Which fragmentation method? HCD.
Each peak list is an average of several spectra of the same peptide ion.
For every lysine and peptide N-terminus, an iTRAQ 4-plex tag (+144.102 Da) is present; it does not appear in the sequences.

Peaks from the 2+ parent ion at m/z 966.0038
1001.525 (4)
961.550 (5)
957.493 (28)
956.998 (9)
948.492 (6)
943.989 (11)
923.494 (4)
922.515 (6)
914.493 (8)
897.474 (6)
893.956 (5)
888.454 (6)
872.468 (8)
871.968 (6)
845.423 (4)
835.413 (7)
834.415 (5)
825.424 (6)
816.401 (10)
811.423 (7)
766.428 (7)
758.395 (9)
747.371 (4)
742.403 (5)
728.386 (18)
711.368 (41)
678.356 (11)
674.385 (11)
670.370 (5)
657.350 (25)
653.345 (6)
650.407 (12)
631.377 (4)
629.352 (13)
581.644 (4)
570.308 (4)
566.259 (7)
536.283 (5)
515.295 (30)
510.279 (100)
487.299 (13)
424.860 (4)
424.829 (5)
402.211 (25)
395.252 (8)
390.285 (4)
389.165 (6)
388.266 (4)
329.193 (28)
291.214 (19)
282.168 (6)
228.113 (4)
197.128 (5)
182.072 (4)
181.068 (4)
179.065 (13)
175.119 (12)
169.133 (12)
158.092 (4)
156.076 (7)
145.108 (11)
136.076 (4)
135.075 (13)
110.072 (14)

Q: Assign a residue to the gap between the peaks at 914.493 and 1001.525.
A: The distance between the peaks is 87.032, which fits the residue mass of serine (S), 87.032.

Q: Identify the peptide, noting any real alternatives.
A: HIDFATTSPFGGARPGR
Confidence: firm

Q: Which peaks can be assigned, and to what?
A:
immonium H	110.07
whole tag	145.11
y1-17	158.09
y1	175.12
b1	282.17
y3	329.19
b2	395.25
b3	510.28
a4	629.35
y7-17	653.35
b4	657.35
y7	670.37
y14^2+	711.37
b5	728.39
b6-18	811.42
y16^2+	825.42
y9-17	897.47
y9	914.49
p-18^2+	957.00
p-17^2+	957.49
y10	1001.53

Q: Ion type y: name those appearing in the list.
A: y1, y3, y7, y9, y10, y14 and y16.